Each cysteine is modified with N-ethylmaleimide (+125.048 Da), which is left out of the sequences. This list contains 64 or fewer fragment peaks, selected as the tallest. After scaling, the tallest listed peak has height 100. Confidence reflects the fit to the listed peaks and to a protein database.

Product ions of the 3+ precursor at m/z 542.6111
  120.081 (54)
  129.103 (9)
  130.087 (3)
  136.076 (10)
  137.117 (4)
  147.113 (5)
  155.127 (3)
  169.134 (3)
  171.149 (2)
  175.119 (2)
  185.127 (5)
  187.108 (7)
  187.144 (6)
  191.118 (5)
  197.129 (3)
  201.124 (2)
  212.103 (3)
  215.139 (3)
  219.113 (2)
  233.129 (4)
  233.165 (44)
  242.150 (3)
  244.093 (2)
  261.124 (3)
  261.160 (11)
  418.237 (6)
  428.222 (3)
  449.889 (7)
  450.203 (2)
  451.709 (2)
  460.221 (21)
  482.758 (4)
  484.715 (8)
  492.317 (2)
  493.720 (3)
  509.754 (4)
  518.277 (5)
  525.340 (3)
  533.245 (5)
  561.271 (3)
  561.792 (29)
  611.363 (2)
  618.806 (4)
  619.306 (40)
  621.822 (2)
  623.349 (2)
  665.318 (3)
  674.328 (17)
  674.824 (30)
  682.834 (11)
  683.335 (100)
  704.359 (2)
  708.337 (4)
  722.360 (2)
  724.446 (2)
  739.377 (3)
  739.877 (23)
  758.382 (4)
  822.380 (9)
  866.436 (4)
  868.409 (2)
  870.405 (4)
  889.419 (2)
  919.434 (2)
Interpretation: FLQDSAELNEQR[Label:13C(6)15N(4)]R[Label:13C(6)15N(4)] [confident]
PTMs: a heavy SILAC label on R12 and a heavy SILAC label on R13
Formula: C55[13C]12H108N14[15N]8O24
Calculated mass: 1624.8072 Da
Protein match: Conserved oligomeric Golgi complex subunit 8 (Cog8, Q9VKH0)
Location: 115-127
Marked peaks: 683.335 (y11++) | 120.081 (immonium F) | 233.165 (a2) | 619.306 (y10++) | 674.824 (y11-NH3++) | 561.792 (y9++) | 739.877 (y12++) | 674.328 (y11-H2O++) | 261.160 (b2) | 418.237 (y6++) | 518.277 (y8++) | 185.127 (y1) | 482.758 (y7++) | 242.150 (int LQ) | 244.093 (int QD)

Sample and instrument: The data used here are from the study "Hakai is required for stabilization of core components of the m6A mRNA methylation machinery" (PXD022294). In terms of species, the sample is from Drosophila melanogaster. Experimental condition: strain: S2R+; material: cells; silac mix: Hakai knockdown (heavy) vs lacZ control knockdown (light), forward. Enzyme: trypsin. Acquisition details: instrument Q Exactive Plus, fragmentation HCD.